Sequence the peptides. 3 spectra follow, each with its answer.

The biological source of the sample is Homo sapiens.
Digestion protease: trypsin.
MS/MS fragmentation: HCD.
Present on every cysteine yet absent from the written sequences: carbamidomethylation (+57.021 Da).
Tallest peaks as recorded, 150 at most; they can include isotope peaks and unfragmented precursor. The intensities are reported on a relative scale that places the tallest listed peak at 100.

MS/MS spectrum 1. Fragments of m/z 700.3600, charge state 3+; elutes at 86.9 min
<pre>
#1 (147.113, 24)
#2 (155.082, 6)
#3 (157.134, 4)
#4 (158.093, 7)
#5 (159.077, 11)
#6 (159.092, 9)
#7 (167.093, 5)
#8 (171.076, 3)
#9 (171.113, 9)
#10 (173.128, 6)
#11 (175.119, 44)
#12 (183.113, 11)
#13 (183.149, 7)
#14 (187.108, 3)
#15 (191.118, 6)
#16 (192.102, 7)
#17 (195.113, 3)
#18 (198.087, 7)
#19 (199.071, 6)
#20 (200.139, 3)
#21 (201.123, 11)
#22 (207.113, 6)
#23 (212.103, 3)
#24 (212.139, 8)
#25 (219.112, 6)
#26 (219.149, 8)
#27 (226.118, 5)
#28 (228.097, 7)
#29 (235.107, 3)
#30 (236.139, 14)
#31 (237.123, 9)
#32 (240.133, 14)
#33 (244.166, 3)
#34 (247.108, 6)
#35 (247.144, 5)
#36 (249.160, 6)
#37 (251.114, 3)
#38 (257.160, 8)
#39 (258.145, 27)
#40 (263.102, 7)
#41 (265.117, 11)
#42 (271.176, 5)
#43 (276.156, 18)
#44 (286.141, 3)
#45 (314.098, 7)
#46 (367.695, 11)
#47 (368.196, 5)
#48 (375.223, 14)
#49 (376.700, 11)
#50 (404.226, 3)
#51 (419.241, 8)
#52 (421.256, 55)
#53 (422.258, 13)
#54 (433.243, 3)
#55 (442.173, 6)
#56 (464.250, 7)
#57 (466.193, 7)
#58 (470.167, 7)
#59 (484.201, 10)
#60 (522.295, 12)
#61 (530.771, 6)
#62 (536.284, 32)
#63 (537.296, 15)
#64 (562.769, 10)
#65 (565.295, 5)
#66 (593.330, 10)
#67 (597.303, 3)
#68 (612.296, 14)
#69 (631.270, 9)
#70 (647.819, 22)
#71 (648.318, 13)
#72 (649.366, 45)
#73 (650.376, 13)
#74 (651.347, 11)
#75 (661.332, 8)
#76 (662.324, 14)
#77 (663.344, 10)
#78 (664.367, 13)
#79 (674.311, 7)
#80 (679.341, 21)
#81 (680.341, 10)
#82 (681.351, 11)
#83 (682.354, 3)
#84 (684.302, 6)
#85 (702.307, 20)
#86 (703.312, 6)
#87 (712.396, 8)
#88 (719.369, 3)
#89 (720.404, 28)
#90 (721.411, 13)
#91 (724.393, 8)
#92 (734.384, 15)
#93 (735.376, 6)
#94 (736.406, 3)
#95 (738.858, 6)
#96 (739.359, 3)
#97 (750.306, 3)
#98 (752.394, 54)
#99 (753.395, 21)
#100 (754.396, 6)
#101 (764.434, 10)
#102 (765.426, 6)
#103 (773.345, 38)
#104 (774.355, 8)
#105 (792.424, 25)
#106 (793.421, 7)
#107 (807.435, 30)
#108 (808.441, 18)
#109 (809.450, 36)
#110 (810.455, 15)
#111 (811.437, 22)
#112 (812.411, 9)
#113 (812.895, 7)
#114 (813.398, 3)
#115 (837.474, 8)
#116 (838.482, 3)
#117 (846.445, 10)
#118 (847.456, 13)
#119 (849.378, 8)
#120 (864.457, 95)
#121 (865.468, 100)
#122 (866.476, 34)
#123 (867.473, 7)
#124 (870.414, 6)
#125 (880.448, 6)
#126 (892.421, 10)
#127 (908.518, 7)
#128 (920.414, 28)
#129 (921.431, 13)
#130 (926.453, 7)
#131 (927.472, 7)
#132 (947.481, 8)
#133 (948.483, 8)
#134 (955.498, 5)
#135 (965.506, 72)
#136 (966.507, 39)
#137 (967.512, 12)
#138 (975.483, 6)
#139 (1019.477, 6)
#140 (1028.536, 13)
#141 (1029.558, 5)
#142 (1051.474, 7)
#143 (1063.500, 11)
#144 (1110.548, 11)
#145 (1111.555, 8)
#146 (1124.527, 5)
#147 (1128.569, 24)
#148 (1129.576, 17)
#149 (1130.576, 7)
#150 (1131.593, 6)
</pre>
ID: (ac)-M(ox)KPLDGSALYTGSALDFVR (0.99)
Calculated mass: 2098.0405 Da | Protein match: Collagen alpha-3(VI) chain (COL6A3, P12111)
What each peak is: 864.457 (y8), 965.506 (y9), 421.256 (y3), 649.366 (y5), 175.119 (y1), 966.507 (y9 M+1), 536.284 (y4), 807.435 (y7), 720.404 (y6), 1128.569 (y10), 808.441 (y7 M+1), 1129.576 (y10 M+1), 422.258 (y3 M+1), 721.411 (y6 M+1), 967.512 (y9 M+2), 1110.548 (y10-H2O), 846.445 (y8-H2O), 1111.555 (y10-H2O M+1), 257.160 (y2-NH3), 158.093 (y1-NH3), 1130.576 (y10 M+2), 955.498 (y18^2+), 286.141 (LDG internal), 404.226 (y7^2+)

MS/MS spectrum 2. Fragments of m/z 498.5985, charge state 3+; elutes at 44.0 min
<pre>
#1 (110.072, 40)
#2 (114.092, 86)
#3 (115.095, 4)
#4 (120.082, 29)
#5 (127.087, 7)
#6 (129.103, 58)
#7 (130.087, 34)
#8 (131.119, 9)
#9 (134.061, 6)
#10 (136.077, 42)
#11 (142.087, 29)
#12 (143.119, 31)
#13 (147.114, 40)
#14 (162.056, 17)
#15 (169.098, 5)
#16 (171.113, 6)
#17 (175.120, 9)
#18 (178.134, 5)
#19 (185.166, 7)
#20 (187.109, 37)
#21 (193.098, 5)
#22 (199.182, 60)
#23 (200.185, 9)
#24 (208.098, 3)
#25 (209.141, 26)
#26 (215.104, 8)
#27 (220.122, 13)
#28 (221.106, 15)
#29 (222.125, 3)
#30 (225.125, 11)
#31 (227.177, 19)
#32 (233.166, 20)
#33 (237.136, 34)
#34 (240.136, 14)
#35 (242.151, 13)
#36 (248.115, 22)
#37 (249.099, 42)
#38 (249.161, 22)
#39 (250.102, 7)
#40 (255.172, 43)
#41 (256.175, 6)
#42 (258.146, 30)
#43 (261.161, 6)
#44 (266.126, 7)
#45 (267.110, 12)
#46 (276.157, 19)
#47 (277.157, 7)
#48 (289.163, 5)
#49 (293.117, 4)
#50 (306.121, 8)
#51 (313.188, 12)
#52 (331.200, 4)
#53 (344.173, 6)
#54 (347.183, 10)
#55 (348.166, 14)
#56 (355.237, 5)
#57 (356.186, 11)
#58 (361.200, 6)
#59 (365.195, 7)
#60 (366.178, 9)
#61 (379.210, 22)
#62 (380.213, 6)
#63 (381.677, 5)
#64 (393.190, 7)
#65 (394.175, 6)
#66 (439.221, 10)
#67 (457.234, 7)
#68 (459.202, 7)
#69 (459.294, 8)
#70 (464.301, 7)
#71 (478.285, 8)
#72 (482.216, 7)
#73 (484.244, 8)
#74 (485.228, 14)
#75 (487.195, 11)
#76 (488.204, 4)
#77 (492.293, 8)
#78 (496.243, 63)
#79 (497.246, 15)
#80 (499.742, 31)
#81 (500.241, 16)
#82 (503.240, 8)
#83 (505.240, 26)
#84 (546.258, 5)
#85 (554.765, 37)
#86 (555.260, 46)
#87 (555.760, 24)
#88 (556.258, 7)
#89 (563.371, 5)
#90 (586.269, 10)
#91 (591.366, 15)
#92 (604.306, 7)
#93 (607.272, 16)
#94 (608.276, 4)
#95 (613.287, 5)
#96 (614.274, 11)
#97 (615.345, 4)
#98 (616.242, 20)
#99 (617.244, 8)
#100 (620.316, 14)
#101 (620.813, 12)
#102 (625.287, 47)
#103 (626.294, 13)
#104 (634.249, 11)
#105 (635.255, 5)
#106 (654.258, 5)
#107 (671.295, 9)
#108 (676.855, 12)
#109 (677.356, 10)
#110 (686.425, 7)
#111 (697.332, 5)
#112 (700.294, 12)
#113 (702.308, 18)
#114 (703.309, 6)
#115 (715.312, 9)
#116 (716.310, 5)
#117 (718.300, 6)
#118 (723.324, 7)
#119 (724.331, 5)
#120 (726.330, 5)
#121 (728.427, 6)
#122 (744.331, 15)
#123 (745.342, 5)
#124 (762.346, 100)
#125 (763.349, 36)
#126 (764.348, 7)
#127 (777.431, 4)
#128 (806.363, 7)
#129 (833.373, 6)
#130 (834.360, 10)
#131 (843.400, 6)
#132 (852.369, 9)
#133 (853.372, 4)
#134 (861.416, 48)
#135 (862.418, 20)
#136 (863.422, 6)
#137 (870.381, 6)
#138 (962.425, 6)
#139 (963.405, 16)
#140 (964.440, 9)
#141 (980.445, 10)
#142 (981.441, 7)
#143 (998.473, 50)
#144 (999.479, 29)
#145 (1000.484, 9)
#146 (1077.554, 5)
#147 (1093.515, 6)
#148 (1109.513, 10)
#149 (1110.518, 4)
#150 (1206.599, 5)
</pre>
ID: (ac)-VLLQHVHEGYEK (0.99)
Calculated mass: 1492.7674 Da | Protein match: E3 ubiquitin-protein ligase ARIH1 (ARIH1, Q9Y4X5)
What each peak is: 762.346 (y6), 114.092 (a1), 496.243 (y4), 129.103 (y1-H2O), 998.473 (y8), 861.416 (y7), 625.287 (y5), 555.260 (y9-NH3^2+), 255.172 (b2), 249.099 (HE-H2O internal), 136.077 (immonium Y), 110.072 (immonium H), 147.114 (y1), 554.765 (y9-H2O^2+), 763.349 (y6 M+1), 237.136 (HV internal), 130.087 (y1-NH3), 258.146 (y2-H2O), 142.087 (b1), 999.479 (y8 M+1), 209.141 (HV-CO internal), 555.760 (y9-NH3^2+ M+1), 379.210 (LQH internal), 862.418 (y7 M+1), 227.177 (a2), 276.157 (y2), 607.272 (y5-H2O), 744.331 (y6-H2O), 497.246 (y4 M+1), 348.166 (VHE-H2O internal), 620.316 (y10^2+), 242.151 (LQ internal), 626.294 (y5 M+1), 620.813 (y10^2+ M+1), 267.110 (HE internal), 676.855 (y11^2+), 487.195 (HEGY internal), 439.221 (y3), 1109.513 (y9-NH3), 677.356 (y11^2+ M+1), 366.178 (VHE internal), 1000.484 (y8 M+2), 492.293 (LLQH internal), 503.240 (HVHE internal), 764.348 (y6 M+2), 365.195 (QHV internal), 556.258 (y9-NH3^2+ M+2), 266.126 (QH internal), 250.102 (HE-H2O internal M+1), 256.175 (b2 M+1), 863.422 (y7 M+2), 380.213 (LQH internal M+1), 843.400 (y7-H2O), 355.237 (LLQ internal), 381.677 (y6^2+), 1110.518 (y9-NH3 M+1), 608.276 (y5-H2O M+1), 293.117 (YE internal), 115.095 (a1 M+1)

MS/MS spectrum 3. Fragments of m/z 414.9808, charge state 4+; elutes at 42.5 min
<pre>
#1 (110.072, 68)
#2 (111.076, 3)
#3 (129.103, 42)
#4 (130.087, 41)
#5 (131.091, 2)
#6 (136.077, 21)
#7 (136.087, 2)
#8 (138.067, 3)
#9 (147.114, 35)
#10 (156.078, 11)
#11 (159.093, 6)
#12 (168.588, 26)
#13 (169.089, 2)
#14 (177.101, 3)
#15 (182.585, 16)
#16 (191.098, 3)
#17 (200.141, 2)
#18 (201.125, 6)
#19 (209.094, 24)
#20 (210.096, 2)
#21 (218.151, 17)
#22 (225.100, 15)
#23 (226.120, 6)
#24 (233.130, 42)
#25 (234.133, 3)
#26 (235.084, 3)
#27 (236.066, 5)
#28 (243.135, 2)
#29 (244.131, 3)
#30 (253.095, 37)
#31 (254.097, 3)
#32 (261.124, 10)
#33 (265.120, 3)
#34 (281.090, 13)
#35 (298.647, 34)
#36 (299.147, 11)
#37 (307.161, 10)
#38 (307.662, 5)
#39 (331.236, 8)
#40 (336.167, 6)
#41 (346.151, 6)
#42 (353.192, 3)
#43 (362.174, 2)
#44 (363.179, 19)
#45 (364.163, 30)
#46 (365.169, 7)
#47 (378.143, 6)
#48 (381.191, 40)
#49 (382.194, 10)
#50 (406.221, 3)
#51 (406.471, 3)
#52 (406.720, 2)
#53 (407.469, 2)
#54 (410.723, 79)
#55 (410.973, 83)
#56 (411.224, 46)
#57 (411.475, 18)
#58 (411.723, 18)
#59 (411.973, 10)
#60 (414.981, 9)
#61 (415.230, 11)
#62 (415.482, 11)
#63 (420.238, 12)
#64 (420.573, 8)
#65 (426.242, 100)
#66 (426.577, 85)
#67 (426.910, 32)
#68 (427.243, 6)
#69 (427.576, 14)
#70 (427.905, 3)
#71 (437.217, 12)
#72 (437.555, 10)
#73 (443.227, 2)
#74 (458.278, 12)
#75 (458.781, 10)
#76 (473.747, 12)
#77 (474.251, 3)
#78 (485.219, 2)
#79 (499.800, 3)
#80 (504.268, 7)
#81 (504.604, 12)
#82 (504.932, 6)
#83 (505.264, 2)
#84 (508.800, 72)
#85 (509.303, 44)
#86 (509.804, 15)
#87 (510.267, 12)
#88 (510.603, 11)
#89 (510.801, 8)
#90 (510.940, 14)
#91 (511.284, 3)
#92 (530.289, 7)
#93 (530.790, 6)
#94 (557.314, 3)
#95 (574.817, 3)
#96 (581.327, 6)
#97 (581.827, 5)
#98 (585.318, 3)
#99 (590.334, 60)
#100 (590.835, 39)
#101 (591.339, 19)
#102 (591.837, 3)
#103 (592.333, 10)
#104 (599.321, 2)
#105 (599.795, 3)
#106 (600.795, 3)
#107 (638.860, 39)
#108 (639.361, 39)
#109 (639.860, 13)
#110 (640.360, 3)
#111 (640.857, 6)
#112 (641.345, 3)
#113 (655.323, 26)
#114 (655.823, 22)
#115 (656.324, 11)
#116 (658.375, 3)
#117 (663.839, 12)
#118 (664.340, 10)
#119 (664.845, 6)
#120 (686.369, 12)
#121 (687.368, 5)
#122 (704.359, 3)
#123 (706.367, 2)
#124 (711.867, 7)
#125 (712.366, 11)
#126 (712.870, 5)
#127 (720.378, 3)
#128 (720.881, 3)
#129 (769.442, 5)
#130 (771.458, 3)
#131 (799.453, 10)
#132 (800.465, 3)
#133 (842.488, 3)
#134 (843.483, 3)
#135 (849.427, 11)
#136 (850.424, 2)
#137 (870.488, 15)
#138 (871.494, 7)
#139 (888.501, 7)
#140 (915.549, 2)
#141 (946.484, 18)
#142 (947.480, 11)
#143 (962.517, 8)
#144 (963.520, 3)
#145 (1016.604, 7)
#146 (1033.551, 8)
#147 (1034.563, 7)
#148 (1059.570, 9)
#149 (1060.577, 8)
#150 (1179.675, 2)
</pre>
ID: KDHPYTWRIELAK (0.99)
Calculated mass: 1655.8784 Da | Protein match: Protein phosphatase methylesterase 1 (PPME1, Q9Y570)
What each peak is: 426.242 (y10^3+), 426.577 (y10^3+ M+1), 410.973 (p-NH3^4+ M+1), 410.723 (p-NH3^4+), 508.800 (y8^2+), 110.072 (immonium H), 590.334 (y9^2+), 411.224 (p-NH3^4+ M+2), 509.303 (y8^2+ M+1), 129.103 (y1-H2O), 233.130 (PY-CO internal), 130.087 (y1-NH3), 381.191 (b3), 639.361 (y10^2+ M+1), 590.835 (y9^2+ M+1), 638.860 (y10^2+), 253.095 (DH internal), 147.114 (y1), 426.910 (y10^3+ M+2), 364.163 (b3-NH3), 655.323 (b10-NH3^2+), 655.823 (b10-NH3^2+ M+1), 136.077 (immonium Y), 363.179 (b3-H2O), 591.339 (y9^2+ M+2), 411.475 (p-NH3^4+ M+3), 218.151 (y2), 182.585 (b3-NH3^2+), 509.804 (y8^2+ M+2), 225.100 (DH-CO internal), 510.940 (y12^3+ M+2), 639.860 (y10^2+ M+2), 458.278 (y7^2+), 663.839 (b10^2+), 510.267 (y12^3+), 504.604 (b12^3+ M+1), 415.482 (p^4+ M+2), 510.603 (y12^3+ M+1), 656.324 (b10-NH3^2+ M+2), 712.366 (b11-NH3^2+ M+1), 415.230 (p^4+ M+1), 664.340 (b10^2+ M+1), 261.124 (PY internal), 382.194 (b3 M+1), 458.781 (y7^2+ M+1), 414.981 (p^4+), 331.236 (y3), 1016.604 (y8), 504.268 (b12^3+), 711.867 (b11-NH3^2+), 365.169 (b3-NH3 M+1), 226.120 (b2-H2O), 581.327 (y9-H2O^2+), 427.243 (y10^3+ M+3), 201.125 (y2-NH3), 159.093 (immonium W), 664.845 (b10^2+ M+2), 581.827 (y9-H2O^2+ M+1), 712.870 (b11-NH3^2+ M+2), 585.318 (WRIE internal), 499.800 (y8-H2O^2+), 244.131 (b2), 254.097 (DH internal M+1), 720.378 (b11^2+), 704.359 (PYTWR internal), 720.881 (b11^2+ M+1), 191.098 (b3^2+), 353.192 (a3), 234.133 (PY-CO internal M+1), 111.076 (immonium H M+1), 591.837 (y9^2+ M+3), 640.360 (y10^2+ M+3), 265.120 (YT internal), 915.549 (y7), 243.135 (IE internal), 131.091 (y1-NH3 M+1), 599.321 (b9^2+), 200.141 (y2-H2O), 362.174 (PYT internal)